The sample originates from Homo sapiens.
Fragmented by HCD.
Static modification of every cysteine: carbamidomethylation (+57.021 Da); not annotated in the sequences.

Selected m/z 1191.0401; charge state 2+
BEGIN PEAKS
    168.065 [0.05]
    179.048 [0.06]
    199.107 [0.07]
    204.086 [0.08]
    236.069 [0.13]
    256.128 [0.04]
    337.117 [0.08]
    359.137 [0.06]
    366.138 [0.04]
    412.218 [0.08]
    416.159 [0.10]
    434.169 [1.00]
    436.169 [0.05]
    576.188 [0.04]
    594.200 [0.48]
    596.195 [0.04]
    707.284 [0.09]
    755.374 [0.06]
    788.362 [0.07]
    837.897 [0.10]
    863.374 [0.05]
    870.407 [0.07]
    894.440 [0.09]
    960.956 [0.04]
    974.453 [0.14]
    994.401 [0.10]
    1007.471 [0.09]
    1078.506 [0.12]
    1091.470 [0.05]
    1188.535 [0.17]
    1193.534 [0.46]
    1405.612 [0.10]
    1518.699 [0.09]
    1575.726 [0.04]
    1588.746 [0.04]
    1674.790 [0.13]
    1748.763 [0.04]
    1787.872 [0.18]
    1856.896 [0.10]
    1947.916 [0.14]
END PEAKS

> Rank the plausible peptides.
KAPDAGGCLHADPDLGVLCPTGC
Probability: 99%

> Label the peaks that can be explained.
- 179.048: y1
- 199.107: int(PT)
- 236.069: y2
- 256.128: int(PTG)
- 337.117: y3
- 359.137: int(CPT)
- 412.218: b4
- 416.159: y4-H2O
- 434.169: y4
- 576.188: y5-H2O
- 594.200: y5
- 707.284: y6
- 788.362: b16 2+
- 837.897: b17 2+
- 863.374: y8
- 870.407: b9
- 894.440: b18 2+
- 974.453: b19 2+
- 1007.471: b10
- 1078.506: b11
- 1188.535: y11
- 1193.534: b12
- 1405.612: b14
- 1518.699: b15
- 1575.726: b16
- 1674.790: b17
- 1787.872: b18
- 1947.916: b19

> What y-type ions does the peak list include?
y1, y2, y3, y4, y5, y6, y8 and y11.

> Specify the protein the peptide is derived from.
Fibrinogen beta chain (FGB, P02675), residues 88 to 110.

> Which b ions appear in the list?
b4, b9, b10, b11, b12, b14, b15, b16, b17, b18 and b19.

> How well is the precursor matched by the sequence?
Theoretical m/z 1191.0378; mass error +2.0 ppm.